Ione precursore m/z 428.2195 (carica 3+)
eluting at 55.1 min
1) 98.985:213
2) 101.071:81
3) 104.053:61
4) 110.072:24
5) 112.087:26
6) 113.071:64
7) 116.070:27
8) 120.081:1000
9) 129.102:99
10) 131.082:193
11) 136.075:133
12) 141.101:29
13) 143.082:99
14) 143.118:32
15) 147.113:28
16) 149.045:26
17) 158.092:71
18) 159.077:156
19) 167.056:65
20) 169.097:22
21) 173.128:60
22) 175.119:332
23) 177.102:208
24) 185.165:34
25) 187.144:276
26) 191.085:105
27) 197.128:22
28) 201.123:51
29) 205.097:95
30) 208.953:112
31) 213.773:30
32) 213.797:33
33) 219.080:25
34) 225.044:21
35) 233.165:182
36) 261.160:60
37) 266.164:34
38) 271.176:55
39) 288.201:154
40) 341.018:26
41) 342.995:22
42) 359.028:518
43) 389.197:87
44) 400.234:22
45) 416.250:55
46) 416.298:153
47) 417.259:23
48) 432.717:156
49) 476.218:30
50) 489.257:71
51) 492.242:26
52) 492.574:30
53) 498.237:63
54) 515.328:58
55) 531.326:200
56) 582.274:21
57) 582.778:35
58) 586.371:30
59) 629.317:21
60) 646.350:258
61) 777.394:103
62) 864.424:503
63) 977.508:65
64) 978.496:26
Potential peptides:
#1 TGFLSMDDKLR [0.99]
Formula: C55H91N15O18S
Precursor error: -1.6 ppm
Backbone bonds with an ion: 9 of 10
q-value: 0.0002
Protein's organism: Dreissena polymorpha
Precursor neutral mass: 1281.637 Da
Residues the ladder does not order: T1-G2
Peak annotations: Imm-M = 104.053, Imm-R-NH3 = 112.087, Imm-F = 120.081, a2 = 131.082, y1-NH3 = 158.092, b2 = 159.077, int LS-CO = 173.128, y1 = 175.119, int GF-CO = 177.102, int SM-CO = 191.085, int LS = 201.123, int GF = 205.097, int SM = 219.080, int FL-CO = 233.165, int FL = 261.160, y4 2+ = 266.164, y2-NH3 = 271.176, y2 = 288.201, y6 2+ = 389.197, y3 = 416.298, y7 2+ = 432.717, y8 2+ = 489.257, y4 = 531.326, y5-NH3 = 629.317, y5 = 646.350, y6 = 777.394, y7 = 864.424, y8 = 977.508

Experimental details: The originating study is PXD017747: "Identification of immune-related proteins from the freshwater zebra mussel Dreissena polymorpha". The sample derives from Dreissena polymorpha. Cleavage enzyme: trypsin. For these measurements the instrument was Q Exactive HF.